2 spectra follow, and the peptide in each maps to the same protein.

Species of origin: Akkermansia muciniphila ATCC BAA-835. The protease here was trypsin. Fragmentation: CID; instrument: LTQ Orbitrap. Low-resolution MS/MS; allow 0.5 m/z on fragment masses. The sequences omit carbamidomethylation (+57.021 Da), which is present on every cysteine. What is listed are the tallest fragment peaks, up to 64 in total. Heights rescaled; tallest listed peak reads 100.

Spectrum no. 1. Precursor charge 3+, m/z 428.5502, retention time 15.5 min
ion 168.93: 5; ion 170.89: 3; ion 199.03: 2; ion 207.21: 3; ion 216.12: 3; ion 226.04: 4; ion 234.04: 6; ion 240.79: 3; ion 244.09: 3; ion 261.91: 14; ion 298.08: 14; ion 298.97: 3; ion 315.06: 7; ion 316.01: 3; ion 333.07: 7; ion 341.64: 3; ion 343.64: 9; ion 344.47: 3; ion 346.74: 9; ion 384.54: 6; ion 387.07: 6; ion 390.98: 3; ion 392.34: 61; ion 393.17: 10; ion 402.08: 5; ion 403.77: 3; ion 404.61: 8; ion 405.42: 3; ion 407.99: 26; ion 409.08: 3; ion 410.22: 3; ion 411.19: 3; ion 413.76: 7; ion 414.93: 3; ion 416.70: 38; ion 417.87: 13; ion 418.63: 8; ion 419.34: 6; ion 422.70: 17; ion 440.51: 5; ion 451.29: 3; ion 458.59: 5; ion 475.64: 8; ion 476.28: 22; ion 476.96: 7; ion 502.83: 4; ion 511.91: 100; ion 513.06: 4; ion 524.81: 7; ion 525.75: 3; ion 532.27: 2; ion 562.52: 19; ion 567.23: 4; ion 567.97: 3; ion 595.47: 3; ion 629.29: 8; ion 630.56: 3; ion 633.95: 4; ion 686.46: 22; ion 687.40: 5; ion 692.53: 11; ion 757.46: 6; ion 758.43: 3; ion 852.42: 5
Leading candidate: CTAVCPHAVIR 99%
Peak annotations:
ion 168.93: 5 [?]; ion 170.89: 3 [?]; ion 199.03: 2 [?]; ion 207.21: 3 [?]; ion 216.12: 3 [?]; ion 226.04: 4 [?]; ion 234.04: 6 [a2+]; ion 240.79: 3 [?]; ion 244.09: 3 [?]; ion 261.91: 14 [b2+]; ion 298.08: 14 [y5++]; ion 298.97: 3 [?]; ion 315.06: 7 [b3-H2O+]; ion 316.01: 3 [?]; ion 333.07: 7 [b3+]; ion 341.64: 3 [?]; ion 343.64: 9 [?]; ion 344.47: 3 [?]; ion 346.74: 9 [y6++]; ion 384.54: 6 [?]; ion 387.07: 6 [y3+]; ion 390.98: 3 [?]; ion 392.34: 61 [?]; ion 393.17: 10 [?]; ion 402.08: 5 [?]; ion 403.77: 3 [?]; ion 404.61: 8 [?]; ion 405.42: 3 [?]; ion 407.99: 26 [?]; ion 409.08: 3 [?]; ion 410.22: 3 [?]; ion 411.19: 3 [?]; ion 413.76: 7 [?]; ion 414.93: 3 [?]; ion 416.70: 38 [?]; ion 417.87: 13 [?]; ion 418.63: 8 [?]; ion 419.34: 6 [?]; ion 422.70: 17 [precursor-H2O+++]; ion 440.51: 5 [?]; ion 451.29: 3 [?]; ion 458.59: 5 [?]; ion 475.64: 8 [?]; ion 476.28: 22 [y8++]; ion 476.96: 7 [?]; ion 502.83: 4 [?]; ion 511.91: 100 [y9++]; ion 513.06: 4 [?]; ion 524.81: 7 [?]; ion 525.75: 3 [?]; ion 532.27: 2 [?]; ion 562.52: 19 [y10++]; ion 567.23: 4 [?]; ion 567.97: 3 [?]; ion 595.47: 3 [?]; ion 629.29: 8 [?]; ion 630.56: 3 [?]; ion 633.95: 4 [?]; ion 686.46: 22 [?]; ion 687.40: 5 [?]; ion 692.53: 11 [y6+]; ion 757.46: 6 [?]; ion 758.43: 3 [?]; ion 852.42: 5 [y7+]

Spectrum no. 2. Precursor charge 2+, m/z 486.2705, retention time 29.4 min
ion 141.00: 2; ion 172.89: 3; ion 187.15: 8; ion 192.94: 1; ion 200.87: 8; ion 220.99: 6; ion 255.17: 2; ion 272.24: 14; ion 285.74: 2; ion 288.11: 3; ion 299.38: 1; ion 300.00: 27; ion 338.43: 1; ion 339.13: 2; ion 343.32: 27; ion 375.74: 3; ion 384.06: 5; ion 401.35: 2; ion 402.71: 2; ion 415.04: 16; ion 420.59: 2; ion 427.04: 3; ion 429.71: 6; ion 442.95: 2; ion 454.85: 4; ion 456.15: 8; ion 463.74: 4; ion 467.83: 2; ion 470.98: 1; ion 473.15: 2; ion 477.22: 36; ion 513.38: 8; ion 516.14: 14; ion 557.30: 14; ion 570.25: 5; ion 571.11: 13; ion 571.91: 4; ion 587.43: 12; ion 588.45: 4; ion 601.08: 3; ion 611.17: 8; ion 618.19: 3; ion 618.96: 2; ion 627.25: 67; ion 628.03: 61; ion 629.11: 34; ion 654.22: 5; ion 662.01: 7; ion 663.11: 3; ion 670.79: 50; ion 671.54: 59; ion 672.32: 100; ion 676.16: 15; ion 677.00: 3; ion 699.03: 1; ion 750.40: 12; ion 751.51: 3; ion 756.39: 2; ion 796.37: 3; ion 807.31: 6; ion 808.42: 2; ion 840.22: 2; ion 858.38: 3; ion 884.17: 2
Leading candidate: LWDTLPAR 99%
Peak annotations:
ion 141.00: 2 [?]; ion 172.89: 3 [?]; ion 187.15: 8 [?]; ion 192.94: 1 [?]; ion 200.87: 8 [?]; ion 220.99: 6 [?]; ion 255.17: 2 [?]; ion 272.24: 14 [a2+]; ion 285.74: 2 [?]; ion 288.11: 3 [?]; ion 299.38: 1 [?]; ion 300.00: 27 [b2+]; ion 338.43: 1 [?]; ion 339.13: 2 [?]; ion 343.32: 27 [y3+]; ion 375.74: 3 [?]; ion 384.06: 5 [?]; ion 401.35: 2 [?]; ion 402.71: 2 [?]; ion 415.04: 16 [b3+]; ion 420.59: 2 [?]; ion 427.04: 3 [?]; ion 429.71: 6 [y7++]; ion 442.95: 2 [?]; ion 454.85: 4 [?]; ion 456.15: 8 [y4+]; ion 463.74: 4 [?]; ion 467.83: 2 [?]; ion 470.98: 1 [?]; ion 473.15: 2 [?]; ion 477.22: 36 [precursor-H2O++]; ion 513.38: 8 [?]; ion 516.14: 14 [b4+]; ion 557.30: 14 [y5+]; ion 570.25: 5 [?]; ion 571.11: 13 [?]; ion 571.91: 4 [?]; ion 587.43: 12 [?]; ion 588.45: 4 [?]; ion 601.08: 3 [?]; ion 611.17: 8 [b5-H2O+]; ion 618.19: 3 [?]; ion 618.96: 2 [?]; ion 627.25: 67 [?]; ion 628.03: 61 [?]; ion 629.11: 34 [?]; ion 654.22: 5 [y6-H2O+]; ion 662.01: 7 [?]; ion 663.11: 3 [?]; ion 670.79: 50 [?]; ion 671.54: 59 [?]; ion 672.32: 100 [y6+]; ion 676.16: 15 [?]; ion 677.00: 3 [?]; ion 699.03: 1 [?]; ion 750.40: 12 [?]; ion 751.51: 3 [?]; ion 756.39: 2 [?]; ion 796.37: 3 [?]; ion 807.31: 6 [?]; ion 808.42: 2 [?]; ion 840.22: 2 [?]; ion 858.38: 3 [y7+]; ion 884.17: 2 [?]

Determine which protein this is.
Pyruvate flavodoxin/ferredoxin oxidoreductase domain protein (Amuc_0799, B2UQ98).

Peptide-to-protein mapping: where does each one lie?
LWDTLPAR (534-541), CTAVCPHAVIR (708-718).

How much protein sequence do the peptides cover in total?
2% (19 of 1192 residues).